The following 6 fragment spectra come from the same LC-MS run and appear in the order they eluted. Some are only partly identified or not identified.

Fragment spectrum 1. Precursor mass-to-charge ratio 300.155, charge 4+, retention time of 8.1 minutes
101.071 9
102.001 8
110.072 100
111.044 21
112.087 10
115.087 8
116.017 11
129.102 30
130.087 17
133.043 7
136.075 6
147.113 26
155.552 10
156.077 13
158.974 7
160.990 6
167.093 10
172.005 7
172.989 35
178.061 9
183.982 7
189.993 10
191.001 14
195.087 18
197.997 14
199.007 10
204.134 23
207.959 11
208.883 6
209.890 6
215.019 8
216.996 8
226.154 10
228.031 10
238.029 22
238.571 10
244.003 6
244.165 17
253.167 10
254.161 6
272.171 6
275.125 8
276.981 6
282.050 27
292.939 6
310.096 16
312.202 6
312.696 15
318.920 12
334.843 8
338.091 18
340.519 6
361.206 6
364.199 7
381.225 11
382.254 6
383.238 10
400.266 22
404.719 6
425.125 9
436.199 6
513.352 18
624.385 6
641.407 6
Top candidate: C(+57.02)GHSNQLRPK with an M+1 precursor
Posterior probability: 0.99
Runners-up: none in contention
Explained peaks: imm H at 110.07, y1-H2O at 129.10, y1 at 147.11, y3 at 400.27, y4 at 513.35, y2 at 244.17, y1-NH3 at 130.09, y5-NH3++ at 312.70, imm R-NH3 at 112.09, y2-H2O at 226.15, y3-NH3 at 383.24, b3++ at 178.06, imm Q at 101.07, a1 at 133.04, y5-NH3 at 624.39, y5 at 641.41, y3-H2O at 382.25

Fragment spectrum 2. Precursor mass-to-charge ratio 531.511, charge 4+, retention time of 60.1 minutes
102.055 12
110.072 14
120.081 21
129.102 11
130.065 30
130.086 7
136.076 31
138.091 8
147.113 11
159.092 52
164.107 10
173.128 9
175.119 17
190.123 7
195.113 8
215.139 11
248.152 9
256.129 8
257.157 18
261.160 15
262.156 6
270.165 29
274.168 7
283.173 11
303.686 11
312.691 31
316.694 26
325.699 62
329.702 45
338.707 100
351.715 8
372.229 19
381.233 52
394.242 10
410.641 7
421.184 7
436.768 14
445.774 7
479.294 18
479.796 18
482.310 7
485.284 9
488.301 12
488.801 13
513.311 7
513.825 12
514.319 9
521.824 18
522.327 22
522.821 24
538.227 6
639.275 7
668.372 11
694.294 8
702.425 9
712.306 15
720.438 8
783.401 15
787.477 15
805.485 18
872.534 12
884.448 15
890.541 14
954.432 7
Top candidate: VPGHEFGSIEWTDGEHVVK
Posterior probability: 0.90
Runners-up: none in contention
Explained peaks: imm W at 159.09, imm F at 120.08, y8 at 884.45, y7 at 783.40, imm H at 110.07, imm E at 102.06, y6 at 668.37, y1 at 147.11, y1-H2O at 129.10, y3++ at 173.13, y1-NH3 at 130.09, y4 at 482.31

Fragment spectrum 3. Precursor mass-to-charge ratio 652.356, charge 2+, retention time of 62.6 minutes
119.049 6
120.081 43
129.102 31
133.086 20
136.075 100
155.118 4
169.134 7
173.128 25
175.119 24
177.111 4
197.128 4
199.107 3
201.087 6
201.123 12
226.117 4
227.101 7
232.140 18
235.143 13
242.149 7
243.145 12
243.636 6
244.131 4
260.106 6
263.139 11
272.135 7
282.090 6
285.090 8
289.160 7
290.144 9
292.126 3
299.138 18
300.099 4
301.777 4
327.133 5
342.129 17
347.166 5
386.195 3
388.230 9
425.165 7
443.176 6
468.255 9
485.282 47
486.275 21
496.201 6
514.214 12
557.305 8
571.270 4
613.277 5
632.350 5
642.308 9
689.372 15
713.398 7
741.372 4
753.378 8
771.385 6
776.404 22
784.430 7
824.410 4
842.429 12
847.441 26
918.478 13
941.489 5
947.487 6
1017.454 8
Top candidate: GVSLYAGVPLN(+0.98)GR
Posterior probability: 0.80
Runners-up: none in contention
Explained peaks: imm Y at 136.08, a2 at 129.10, y1 at 175.12, y2 at 232.14, y5 at 557.31, y8 at 784.43, y7 at 713.40, y9 at 947.49, y3 at 347.17, b3-H2O at 226.12, b3 at 244.13, internal-YAG at 292.13

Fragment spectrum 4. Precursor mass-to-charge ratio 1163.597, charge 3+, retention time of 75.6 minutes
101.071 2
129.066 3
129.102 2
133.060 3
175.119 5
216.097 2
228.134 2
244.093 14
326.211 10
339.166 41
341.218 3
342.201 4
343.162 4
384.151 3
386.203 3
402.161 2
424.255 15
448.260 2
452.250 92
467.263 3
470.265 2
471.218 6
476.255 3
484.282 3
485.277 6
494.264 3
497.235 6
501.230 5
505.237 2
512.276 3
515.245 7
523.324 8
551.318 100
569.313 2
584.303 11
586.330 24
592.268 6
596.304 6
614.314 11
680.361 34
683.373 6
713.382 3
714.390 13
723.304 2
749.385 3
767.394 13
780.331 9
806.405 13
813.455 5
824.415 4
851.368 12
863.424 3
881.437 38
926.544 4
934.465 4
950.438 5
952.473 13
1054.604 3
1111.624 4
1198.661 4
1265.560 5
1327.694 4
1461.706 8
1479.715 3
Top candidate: NTGVQ(+0.98)ANELVESALGYIARENVLPEHPPSVQR
Posterior probability: 0.35
Runners-up: NTGVQAN(+0.98)ELVESALGYIARENVLPEHPPSVQR (confidence 0.05); NTGVQANELVESALGYIAREN(+0.98)VLPEHPPSVQR (confidence 0.05)
Explained peaks (first sequence): y5 at 586.33, y1 at 175.12, b5 at 501.23, imm Q at 101.07, b2 at 216.10

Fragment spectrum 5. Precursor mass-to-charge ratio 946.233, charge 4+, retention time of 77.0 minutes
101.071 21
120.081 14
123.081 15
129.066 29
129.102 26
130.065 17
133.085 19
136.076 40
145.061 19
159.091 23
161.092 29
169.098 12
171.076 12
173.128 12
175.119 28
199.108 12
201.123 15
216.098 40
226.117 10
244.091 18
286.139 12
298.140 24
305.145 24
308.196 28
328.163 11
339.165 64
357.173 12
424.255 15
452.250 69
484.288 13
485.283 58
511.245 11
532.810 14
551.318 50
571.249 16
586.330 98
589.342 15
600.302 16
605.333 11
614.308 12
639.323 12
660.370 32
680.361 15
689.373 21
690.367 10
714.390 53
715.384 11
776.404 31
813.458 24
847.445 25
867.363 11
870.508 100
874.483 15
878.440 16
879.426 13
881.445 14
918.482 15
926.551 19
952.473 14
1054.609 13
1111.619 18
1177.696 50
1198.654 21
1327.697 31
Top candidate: KPTVYAPLPPLPAEWSPFTLASDDGGAATAAGDLVSGAA
Posterior probability: 0.60
Runners-up: none in contention
Explained peaks: b8 at 870.51, b11 at 1177.70, internal-SGA at 216.10, imm Y at 136.08, b6 at 660.37, y2 at 161.09, internal-PLP at 308.20, internal-PAE at 298.14, y4 at 305.15, imm W at 159.09, internal-AGD at 244.09, internal-PAEWS at 571.25, b16++ at 874.48, b5 at 589.34, b10++ at 532.81, imm F at 120.08, b9++ at 484.29, y7-H2O at 614.31, internal-GDL at 286.14, internal-PPLPAE at 605.33

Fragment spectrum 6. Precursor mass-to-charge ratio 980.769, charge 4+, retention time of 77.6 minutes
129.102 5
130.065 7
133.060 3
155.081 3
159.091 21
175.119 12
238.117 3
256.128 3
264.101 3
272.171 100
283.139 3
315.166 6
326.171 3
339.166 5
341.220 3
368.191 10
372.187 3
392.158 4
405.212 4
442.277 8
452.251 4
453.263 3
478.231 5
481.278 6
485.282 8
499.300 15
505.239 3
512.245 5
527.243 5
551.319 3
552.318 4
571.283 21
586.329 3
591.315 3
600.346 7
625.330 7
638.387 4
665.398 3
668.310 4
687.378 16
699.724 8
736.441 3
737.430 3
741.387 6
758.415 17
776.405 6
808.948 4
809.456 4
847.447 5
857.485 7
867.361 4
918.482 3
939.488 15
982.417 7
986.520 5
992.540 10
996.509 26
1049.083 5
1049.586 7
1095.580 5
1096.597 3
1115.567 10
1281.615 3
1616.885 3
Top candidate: GPN(+0.98)GLSPEILKPDLIAPGVNILAAWTDAVGPTGLPSDPR
Posterior probability: 0.85
Runners-up: none in contention
Explained peaks: y2 at 272.17, y10 at 996.51, y5 at 571.28, imm W at 159.09, y9 at 939.49, y1 at 175.12, internal-PGVN at 368.19, b20++ at 992.54, b21++ M+1 at 1049.59, internal-PGVNI at 481.28, y7 at 741.39, b21++ at 1049.08, y11 at 1095.58, b6 at 527.24, b16++ M+1 at 809.46, b16++ at 808.95, internal-GPT at 256.13, internal-GPT-H2O at 238.12, b16 at 1616.89, internal-PDL at 326.17, internal-NIL at 341.22, b2 at 155.08

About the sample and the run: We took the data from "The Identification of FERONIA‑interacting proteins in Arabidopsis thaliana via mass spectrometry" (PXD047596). organism=Arabidopsis thaliana. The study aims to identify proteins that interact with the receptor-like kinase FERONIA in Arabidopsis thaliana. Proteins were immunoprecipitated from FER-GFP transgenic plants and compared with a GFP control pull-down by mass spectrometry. Immunoprecipitated proteins on beads denatured in GdmCl, filter-aided trypsin digestion, C18 StageTip desalting; nanoLC C18 90 min gradient, Orbitrap data-dependent top-20 HCD MS/MS. Proteins were proteolysed with trypsin. The peptide ions were fragmented by HCD; the mass spectrometer was Q Exactive HF-X.